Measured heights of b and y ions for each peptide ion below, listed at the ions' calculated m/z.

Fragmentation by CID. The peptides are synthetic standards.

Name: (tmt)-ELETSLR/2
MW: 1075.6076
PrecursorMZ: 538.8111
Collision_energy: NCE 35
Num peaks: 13
175.12 26 y1
288.20 6 y2
359.21 29 b1
359.71 3 y6^2+
375.24 4 y3
472.30 21 b2
476.28 93 y4
601.34 100 b3
605.33 12 y5
702.39 24 b4
718.41 45 y6
789.42 62 b5
902.50 36 b6

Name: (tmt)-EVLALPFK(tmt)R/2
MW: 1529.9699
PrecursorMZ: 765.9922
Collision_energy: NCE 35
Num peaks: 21
359.21 100 b1
388.75 2 y4^2+
445.29 1 y5^2+
458.28 46 b2
480.81 2 y6^2+
532.38 3 y2
537.36 15 y7^2+
571.37 53 b3
586.89 43 y8^2+
642.40 82 b4
678.94 21 b8^2+
679.45 14 y3
755.49 49 b5
776.50 81 y4
852.54 4 b6
889.58 38 y5
960.62 50 y6
999.61 3 b7
1073.70 46 y7
1172.77 33 y8
1356.87 15 b8

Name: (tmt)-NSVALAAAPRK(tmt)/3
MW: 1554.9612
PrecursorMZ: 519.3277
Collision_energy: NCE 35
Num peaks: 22
315.22 2 y3^2+
344.21 4 b1
350.74 3 y4^2+
376.28 12 y1
386.26 3 y5^2+
421.77 4 y6^2+
431.25 5 b2
478.32 7 y7^2+
530.31 5 b3
563.37 7 y9^2+
590.85 7 b10^2+
601.35 23 b4
606.88 15 y10^2+
629.43 3 y3
700.47 100 y4
714.43 15 b5
771.50 2 y5
785.47 8 b6
842.54 3 y6
856.51 4 b7
927.55 3 b8
1026.66 1 y8

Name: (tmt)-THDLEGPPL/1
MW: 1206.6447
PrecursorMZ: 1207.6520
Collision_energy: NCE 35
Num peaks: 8
468.28 6 b2
583.30 77 b3
696.39 32 b4
825.43 100 b5
877.44 11 y8
882.45 95 b6
979.50 17 b7
1076.56 4 b8

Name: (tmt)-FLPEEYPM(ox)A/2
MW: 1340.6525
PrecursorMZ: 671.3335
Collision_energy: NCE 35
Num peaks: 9
237.09 2 y2
334.14 76 y3
490.32 8 b2
497.21 14 y4
626.25 8 y5
716.42 6 b4
845.46 16 b5
852.34 6 y7
1008.52 100 b6

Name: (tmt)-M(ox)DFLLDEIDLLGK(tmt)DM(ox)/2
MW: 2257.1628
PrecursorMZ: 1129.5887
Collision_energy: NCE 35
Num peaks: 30
492.23 10 b2
575.32 13 y8^2+
638.34 3 y3
639.30 10 b3
639.84 3 y9^2+
695.36 26 y4
752.39 13 b4
753.90 19 y11^2+
808.44 29 y5
810.44 3 y12^2+
865.47 23 b5
883.98 6 y13^2+
921.53 61 y6
941.49 19 y14^2+
980.50 77 b6
989.55 45 b13^2+
1036.55 29 y7
1047.07 100 b14^2+
1109.54 16 b7
1149.64 13 y8
1222.62 13 b8
1278.68 32 y9
1337.65 61 b9
1393.71 19 y10
1450.73 19 b10
1506.79 13 y11
1563.82 16 b11
1619.88 10 y12
1620.84 6 b12
1766.94 3 y13

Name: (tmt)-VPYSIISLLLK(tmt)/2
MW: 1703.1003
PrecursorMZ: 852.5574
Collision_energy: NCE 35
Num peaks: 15
329.24 30 b1
376.28 30 y1
489.36 30 y2
602.44 30 y3
676.39 5 b4
715.53 15 y4
789.47 15 b5
902.55 10 b6
915.64 35 y6
989.59 5 b7
1028.73 10 y7
1115.76 10 y8
1215.76 10 b9
1328.84 5 b10
1375.88 100 y10

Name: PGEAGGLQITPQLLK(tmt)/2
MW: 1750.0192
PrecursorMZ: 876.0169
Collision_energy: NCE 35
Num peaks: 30
284.12 3 b3
355.16 4 b4
376.28 31 y1
412.18 2 b5
469.20 3 b6
489.36 8 y2
582.29 9 b7
602.44 7 y3
641.92 4 y9^2+
670.43 1 y10^2+
698.94 4 y11^2+
710.35 20 b8
730.50 8 y4
734.46 3 y12^2+
798.98 5 y13^2+
823.43 24 b9
827.56 100 y5
924.48 22 b10
928.60 83 y6
1021.53 2 b11
1041.69 37 y7
1149.59 2 b12
1169.75 30 y8
1262.67 4 b13
1282.83 6 y9
1339.85 6 y10
1375.76 10 b14
1396.87 7 y11
1467.91 2 y12
1596.95 19 y13

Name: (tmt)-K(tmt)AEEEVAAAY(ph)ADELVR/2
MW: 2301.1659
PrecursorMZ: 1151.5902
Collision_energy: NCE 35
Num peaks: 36
387.27 11 y3
516.31 83 y4
587.43 47 b1
629.30 2 y11^2+
631.34 10 y5
643.87 10 b8^2+
658.47 18 b2
679.39 10 b9^2+
702.38 10 y6
758.34 1 y13^2+
787.51 54 b3
800.90 5 b10^2+
836.42 5 b11^2+
893.94 9 b12^2+
916.55 49 b4
945.41 27 y7
958.46 13 b13^2+
1015.00 20 b14^2+
1016.44 39 y8
1045.59 100 b5
1064.53 23 b15^2+
1087.48 77 y9
1144.66 2 b6
1158.52 29 y10
1215.70 56 b7
1257.59 34 y11
1286.74 40 b8
1357.77 32 b9
1386.63 12 y12
1515.67 8 y13
1600.80 10 b10
1644.72 6 y14
1671.84 5 b11
1715.75 27 y15
1786.87 61 b12
1915.91 10 b13

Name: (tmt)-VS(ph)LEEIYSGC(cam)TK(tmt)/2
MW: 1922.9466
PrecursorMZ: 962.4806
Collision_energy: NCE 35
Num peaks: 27
329.24 13 b1
376.28 17 y1
472.74 2 y6^2+
477.32 8 y2
496.24 5 b2
529.28 3 y7^2+
609.32 4 b3
637.35 8 y3
658.32 8 y9^2+
694.38 29 y4
714.87 4 y10^2+
738.36 17 b4
781.41 46 y5
798.36 4 y11^2+
867.41 47 b5
944.47 100 y6
980.49 21 b6
1057.55 47 y7
1143.55 14 b7
1186.60 41 y8
1230.59 2 b8
1287.61 1 b9
1315.64 36 y9
1428.72 25 y10
1447.64 3 b10
1548.69 4 b11
1595.72 6 y11

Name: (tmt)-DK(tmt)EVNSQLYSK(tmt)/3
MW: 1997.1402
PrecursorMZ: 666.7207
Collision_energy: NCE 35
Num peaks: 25
345.20 9 b1
351.73 3 b2^2+
376.28 14 y1
416.25 19 b3^2+
463.31 40 y2
465.79 16 b4^2+
522.81 24 b5^2+
566.32 20 b6^2+
626.37 73 y3
630.35 100 b7^2+
648.85 6 y9^2+
686.90 58 b8^2+
702.46 1 b2
739.46 33 y4
768.43 26 b9^2+
811.94 8 b10^2+
827.48 15 y10^2+
831.50 2 b3
867.51 7 y5
930.57 2 b4
954.55 8 y6
1044.61 4 b5
1068.59 7 y7
1131.64 2 b6
1167.66 3 y8

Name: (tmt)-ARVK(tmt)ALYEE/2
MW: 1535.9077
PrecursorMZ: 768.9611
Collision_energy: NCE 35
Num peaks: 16
440.17 1 y3
457.31 10 b2
492.84 9 b5^2+
540.81 5 y7^2+
549.38 29 b6^2+
556.38 2 b3
618.86 3 y8^2+
624.29 1 y5
630.91 21 b7^2+
695.43 100 b8^2+
913.63 1 b4
981.55 3 y6
984.67 1 b5
1080.61 4 y7
1097.76 4 b6
1260.82 2 b7